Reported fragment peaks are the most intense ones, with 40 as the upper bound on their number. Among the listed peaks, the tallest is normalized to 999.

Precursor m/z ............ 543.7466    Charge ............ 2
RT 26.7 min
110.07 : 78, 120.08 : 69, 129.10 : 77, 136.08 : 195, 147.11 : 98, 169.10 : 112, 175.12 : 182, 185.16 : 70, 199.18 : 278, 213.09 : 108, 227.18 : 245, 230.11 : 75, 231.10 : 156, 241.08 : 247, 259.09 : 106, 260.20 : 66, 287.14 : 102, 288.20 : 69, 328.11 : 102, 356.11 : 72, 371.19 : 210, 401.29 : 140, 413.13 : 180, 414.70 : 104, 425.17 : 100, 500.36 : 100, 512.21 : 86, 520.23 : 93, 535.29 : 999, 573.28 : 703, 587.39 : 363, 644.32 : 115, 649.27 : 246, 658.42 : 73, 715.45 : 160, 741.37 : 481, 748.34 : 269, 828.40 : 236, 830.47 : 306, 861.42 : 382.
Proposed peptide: EESPAPWDR (confidence 0.99)
Modifications: none; Chemical formula: C47H67N13O17; Calculated mass: 1085.4778 Da; Explained intensity: 36%; Bond coverage: 5 of 8; From protein: Leukocyte immunoglobulin-like receptor subfamily B member 4 (LILRB4, Q8NHJ6); Location: 63-71; Neutral mass: 1085.479 Da
Peak annotations: 175.12 [y1] | 573.28 [y4] | 287.14 [y4^2+] | 644.32 [y5] | 741.37 [y6] | 371.19 [y6^2+] | 828.40 [y7] | 414.70 [y7^2+] | 259.09 [b2] | 241.08 [b2-H2O] | 328.11 [b3-H2O] | 425.17 [b4-H2O] | 231.10 [a2]

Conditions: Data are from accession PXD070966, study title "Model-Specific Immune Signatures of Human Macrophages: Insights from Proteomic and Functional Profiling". The material is from Homo sapiens. Sample details: material: PBMC-derived macrophages; treatment: untreated; time: 48 h; medium: RPMI-1640 with 5% human serum and M-CSF. Protease: trypsin. Measured on Orbitrap Exploris 480 (HCD).